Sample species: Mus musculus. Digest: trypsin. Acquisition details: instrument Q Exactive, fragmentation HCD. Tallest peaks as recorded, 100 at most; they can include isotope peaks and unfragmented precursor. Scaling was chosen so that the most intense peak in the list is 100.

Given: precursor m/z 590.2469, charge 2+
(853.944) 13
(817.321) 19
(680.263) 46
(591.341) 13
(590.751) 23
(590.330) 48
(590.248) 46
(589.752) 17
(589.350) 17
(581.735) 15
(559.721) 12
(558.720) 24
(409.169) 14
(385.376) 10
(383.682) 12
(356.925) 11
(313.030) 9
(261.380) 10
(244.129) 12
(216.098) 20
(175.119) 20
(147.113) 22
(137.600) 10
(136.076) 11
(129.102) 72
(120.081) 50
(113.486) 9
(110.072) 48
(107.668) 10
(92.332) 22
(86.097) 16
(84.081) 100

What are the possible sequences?
NTFHC(+57.02)ETDR
Posterior probability: 99%
Lower-ranked matches: none found

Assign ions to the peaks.
110.072 immonium H
120.081 immonium F
175.119 y1
216.098 b2
409.169 y6²⁺
581.735 precursor-NH3²⁺
590.248 precursor²⁺
590.751 precursor²⁺ isotope
680.263 y5
817.321 y6